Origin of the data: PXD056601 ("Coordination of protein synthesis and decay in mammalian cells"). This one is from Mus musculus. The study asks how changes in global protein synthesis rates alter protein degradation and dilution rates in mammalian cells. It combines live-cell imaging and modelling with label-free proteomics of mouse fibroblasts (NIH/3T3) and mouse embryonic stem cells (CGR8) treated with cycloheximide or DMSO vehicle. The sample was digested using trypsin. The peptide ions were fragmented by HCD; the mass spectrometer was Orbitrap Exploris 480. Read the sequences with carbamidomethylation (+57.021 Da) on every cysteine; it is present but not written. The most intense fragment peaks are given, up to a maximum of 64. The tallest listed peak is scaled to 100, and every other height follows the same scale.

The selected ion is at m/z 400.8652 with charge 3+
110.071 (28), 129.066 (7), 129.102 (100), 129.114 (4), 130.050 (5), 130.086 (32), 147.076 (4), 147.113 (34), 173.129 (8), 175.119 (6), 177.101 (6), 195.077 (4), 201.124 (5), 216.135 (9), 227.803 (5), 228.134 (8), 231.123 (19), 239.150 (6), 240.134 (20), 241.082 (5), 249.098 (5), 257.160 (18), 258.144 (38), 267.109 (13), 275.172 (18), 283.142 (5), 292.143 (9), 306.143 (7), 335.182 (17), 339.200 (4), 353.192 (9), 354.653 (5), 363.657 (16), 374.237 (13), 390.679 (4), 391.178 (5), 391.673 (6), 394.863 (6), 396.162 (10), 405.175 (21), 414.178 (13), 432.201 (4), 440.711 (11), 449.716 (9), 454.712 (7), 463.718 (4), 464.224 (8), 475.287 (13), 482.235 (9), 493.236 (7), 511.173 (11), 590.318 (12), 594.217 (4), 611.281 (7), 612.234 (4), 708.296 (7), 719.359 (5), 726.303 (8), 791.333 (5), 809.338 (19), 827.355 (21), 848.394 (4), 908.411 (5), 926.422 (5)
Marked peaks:
129.10: y1-H2O
258.14: y2-NH3
147.11: y1
130.09: y1-NH3
110.07: immonium H
405.18: b7-H2O 2+
827.36: b7
809.34: b7-H2O
275.17: y2
257.16: y2-H2O
335.18: b3-H2O
363.66: b6 2+
374.24: y3
475.29: y4
414.18: b7 2+
267.11: internal HE
590.32: y5
353.19: b3
216.14: b2
482.24: b4
726.30: b6
464.22: b4-H2O
173.13: internal TV-CO
228.13: internal VQ
611.28: b5
708.30: b6-H2O
454.71: b8-H2O 2+
493.24: y8 2+
306.14: b5 2+
394.86: prec-H2O 3+
177.10: b3 2+
249.10: internal HE-H2O
354.65: b6-H2O 2+
719.36: y6
201.12: internal TV
908.41: b8-H2O
926.42: b8
848.39: y7
463.72: b8 2+
Putative IDs:
  SKHEEDTVQK | confident, 99%
Theoretical neutral mass: 1199.5782 Da | Precursor mass error: -3.7 ppm | Share of listed intensity explained: 76% | Bonds covered: 8 of 9 | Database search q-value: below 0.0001 | From protein: Rab3 GTPase-activating protein non-catalytic subunit (Rab3gap2, Q8BMG7) | Taxon: Mus musculus | Precursor neutral mass: 1199.574 Da | Order taken from the database: S1-K2